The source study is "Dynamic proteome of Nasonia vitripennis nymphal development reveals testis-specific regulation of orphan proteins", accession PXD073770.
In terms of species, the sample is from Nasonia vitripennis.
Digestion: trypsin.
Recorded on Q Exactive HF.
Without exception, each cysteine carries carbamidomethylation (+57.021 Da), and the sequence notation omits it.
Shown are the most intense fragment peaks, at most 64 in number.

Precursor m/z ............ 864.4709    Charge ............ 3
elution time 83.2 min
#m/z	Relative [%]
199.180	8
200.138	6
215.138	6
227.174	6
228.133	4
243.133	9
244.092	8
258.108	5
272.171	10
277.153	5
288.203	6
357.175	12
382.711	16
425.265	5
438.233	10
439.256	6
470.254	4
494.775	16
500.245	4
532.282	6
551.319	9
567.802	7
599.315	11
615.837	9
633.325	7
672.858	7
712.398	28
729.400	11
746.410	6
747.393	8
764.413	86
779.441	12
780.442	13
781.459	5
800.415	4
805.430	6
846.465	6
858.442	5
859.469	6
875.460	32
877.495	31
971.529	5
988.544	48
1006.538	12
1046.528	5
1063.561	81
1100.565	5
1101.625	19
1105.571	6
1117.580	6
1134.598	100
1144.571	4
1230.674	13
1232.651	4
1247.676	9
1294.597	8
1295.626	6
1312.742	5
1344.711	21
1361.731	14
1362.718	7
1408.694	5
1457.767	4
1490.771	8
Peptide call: KQQDVIYLLENIAGELPNQHLR
Certainty: 99%
Modified residues: none; Calculated mass: 2590.3867 Da; Mass error: +1.6 ppm
Matched peaks: 1134.598 = y10 | 764.413 = y6 | 1063.561 = y9 | 988.544 = b8 | 875.460 = b7 | 877.495 = y7 | 712.398 = b6 | 1344.711 = b11 | 1101.625 = b9 | 494.775 = b8^2 | 382.711 = y6^2 | 1361.731 = y12 | 1230.674 = b10 | 1006.538 = y8 | 357.175 = int(LEN) | 599.315 = b5 | 729.400 = b12^2 | 438.233 = b7^2 | 243.133 = int(LE) | 1247.676 = y11 | 615.837 = b10^2 | 551.319 = b9^2 | 1490.771 = y13 | 199.180 = int(LL-CO) | 244.092 = int(QD) | 747.393 = y6-NH3 | 672.858 = b11^2 | 567.802 = y10^2 | 1117.580 = y10-NH3 | 439.256 = y7^2 | 200.138 = int(NI-CO) | 288.203 = y2 | 532.282 = y9^2 | 227.174 = int(LL) | 215.138 = int(LE-CO) | 258.108 = int(AGE) | 858.442 = b7-NH3 | 1046.528 = y9-NH3 | 971.529 = b8-NH3 | 425.265 = y3 | 277.153 = int(IY) | 500.245 = b4 | 228.133 = int(NI)